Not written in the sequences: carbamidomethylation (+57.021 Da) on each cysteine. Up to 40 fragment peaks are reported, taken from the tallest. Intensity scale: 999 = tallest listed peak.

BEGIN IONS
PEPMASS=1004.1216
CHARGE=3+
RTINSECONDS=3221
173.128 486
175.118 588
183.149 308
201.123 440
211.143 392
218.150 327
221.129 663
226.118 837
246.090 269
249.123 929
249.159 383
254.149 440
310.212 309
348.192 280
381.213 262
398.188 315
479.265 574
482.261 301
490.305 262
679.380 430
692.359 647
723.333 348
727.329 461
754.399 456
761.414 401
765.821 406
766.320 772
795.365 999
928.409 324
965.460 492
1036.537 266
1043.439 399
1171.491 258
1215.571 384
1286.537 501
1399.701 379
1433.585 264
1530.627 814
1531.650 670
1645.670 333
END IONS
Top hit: TFVSEYPIVSIEDPFDQDDW[Oxidation]ETYAK
Confidence: leaning, 70%
Measured neutral mass: 3009.343 Da
Peak identities:
  183.149 internal PI-CO
  201.123 y2-NH3
  211.143 internal PI
  218.150 y2
  221.129 a2
  249.123 b2
  310.212 internal PIV
  348.192 b3
  381.213 y3
  398.188 y6-H2O++
  482.261 y4
  727.329 b6
  765.821 y12++
  795.365 y6-H2O
  928.409 y7
  1036.537 b9
  1043.439 y8
  1171.491 y9
  1433.585 y11
  1530.627 y12
  1645.670 y13

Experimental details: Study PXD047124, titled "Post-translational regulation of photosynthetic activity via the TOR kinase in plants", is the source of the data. Biological source: Nicotiana benthamiana. Digestion was done with trypsin. Setup: Q Exactive, HCD.